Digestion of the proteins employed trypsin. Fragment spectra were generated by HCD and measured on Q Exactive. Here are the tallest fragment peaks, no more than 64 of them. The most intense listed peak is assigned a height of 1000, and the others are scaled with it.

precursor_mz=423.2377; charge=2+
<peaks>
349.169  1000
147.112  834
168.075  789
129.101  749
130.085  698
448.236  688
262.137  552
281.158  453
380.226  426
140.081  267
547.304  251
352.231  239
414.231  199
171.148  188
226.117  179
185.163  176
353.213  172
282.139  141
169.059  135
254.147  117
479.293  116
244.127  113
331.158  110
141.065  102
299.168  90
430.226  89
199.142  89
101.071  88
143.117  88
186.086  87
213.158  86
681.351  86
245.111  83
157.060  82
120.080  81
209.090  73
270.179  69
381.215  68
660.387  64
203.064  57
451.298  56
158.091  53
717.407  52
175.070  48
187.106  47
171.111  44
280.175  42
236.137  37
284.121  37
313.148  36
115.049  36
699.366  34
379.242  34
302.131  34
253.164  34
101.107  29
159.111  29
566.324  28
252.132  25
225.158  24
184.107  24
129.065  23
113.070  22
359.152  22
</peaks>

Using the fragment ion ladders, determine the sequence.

The precursor, m/z 423.2377 with charge state 2+, has neutral mass 844.461 Da.

With water plus a proton (19.018) as the starting point, the y ladder from the C-terminus reads:
y1 147.112: +128.094 = K
y2 262.137: +115.025 = D
y3 349.169: +87.032 = S
y4 448.236: +99.067 = V
y5 547.304: +99.068 = V
y6 660.387: +113.083 = L/I
y7 717.407: +57.020 = G
Final y -> MH+: 128.06 = Q

b ions: N-terminus first, starting mass one proton (1.007):
b2 186.086: +185.079 = a gap, perhaps A + N, or G + Q
b3 299.168: +113.082 = L/I
b? 699.366: +400.198 = a stretch of undetermined residues
Subtract the last b ion from the whole peptide (MH+, less water): 128.09 = K

Spectrum assigned to QGLVVSDK (calc. 844.465 Da). Telling L from I takes more than these masses.

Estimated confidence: 0.99
Matched peaks:
ion	m/z
a1	101.071
imm. K	101.107
y1-H2O	129.101
y1-NH3	130.085
internal-GL-CO	143.117
y1	147.112
a2	158.091
internal-VS-CO	159.111
b2-H2O	168.075
b2-NH3	169.059
internal-GL	171.111
internal-VV-CO	171.148
internal-SD-CO	175.070
internal-LV-CO	185.163
b2	186.086
internal-VS	187.106
internal-VV	199.142
internal-SD	203.064
internal-LV	213.158
y2-H2O	244.127
y2-NH3	245.111
y2	262.137
internal-GLV	270.179
b3-H2O	281.158
b3-NH3	282.139
internal-VSD-H2O	284.121
b3	299.168
internal-VSD	302.131
y3-H2O	331.158
y3	349.169
b4-H2O	380.226
precursor-H2O^2	414.231
y4-H2O	430.226
y4	448.236
b5-H2O	479.293
y5	547.304
b6-H2O	566.324
y6	660.387
b7-H2O	681.351
b7	699.366
y7	717.407